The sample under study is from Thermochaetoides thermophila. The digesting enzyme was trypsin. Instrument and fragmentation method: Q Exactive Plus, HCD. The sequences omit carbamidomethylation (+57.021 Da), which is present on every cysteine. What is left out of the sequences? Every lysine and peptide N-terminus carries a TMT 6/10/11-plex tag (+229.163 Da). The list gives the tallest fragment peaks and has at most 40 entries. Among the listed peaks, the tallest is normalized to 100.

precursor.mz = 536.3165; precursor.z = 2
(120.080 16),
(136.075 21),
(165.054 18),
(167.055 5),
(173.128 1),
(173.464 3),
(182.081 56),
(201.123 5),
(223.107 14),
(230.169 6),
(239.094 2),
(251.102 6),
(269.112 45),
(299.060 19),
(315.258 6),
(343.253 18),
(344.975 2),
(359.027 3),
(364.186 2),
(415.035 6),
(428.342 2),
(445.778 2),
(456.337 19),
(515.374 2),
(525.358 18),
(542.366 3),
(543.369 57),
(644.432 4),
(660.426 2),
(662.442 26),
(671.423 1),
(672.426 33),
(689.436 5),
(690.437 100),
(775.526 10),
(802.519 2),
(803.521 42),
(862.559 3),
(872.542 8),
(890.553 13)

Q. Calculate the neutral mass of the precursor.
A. Neutral mass: 1070.618 Da; formula: (m/z − 1.00728) × 2.

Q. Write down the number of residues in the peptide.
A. 7 residues in total.

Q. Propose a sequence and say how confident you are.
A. IISFLSY (confident)

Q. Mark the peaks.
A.
* 120.080 = imm F
* 136.075 = imm Y
* 173.128 = int IS-CO
* 182.081 = y1
* 201.123 = int IS
* 230.169 = tag ion
* 251.102 = y2-H2O
* 269.112 = y2
* 315.258 = a1
* 343.253 = b1
* 364.186 = y3-H2O
* 428.342 = a2
* 456.337 = b2
* 515.374 = a3
* 525.358 = b3-H2O
* 543.369 = b3
* 662.442 = a4
* 672.426 = b4-H2O
* 690.437 = b4
* 775.526 = a5
* 803.521 = b5
* 862.559 = a6
* 872.542 = b6-H2O
* 890.553 = b6

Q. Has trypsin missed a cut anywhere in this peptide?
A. The peptide contains none.

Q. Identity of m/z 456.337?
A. m/z 456.337 = b2; the first 2 residues (II), charge 1+.

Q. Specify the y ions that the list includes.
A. y1 and y2.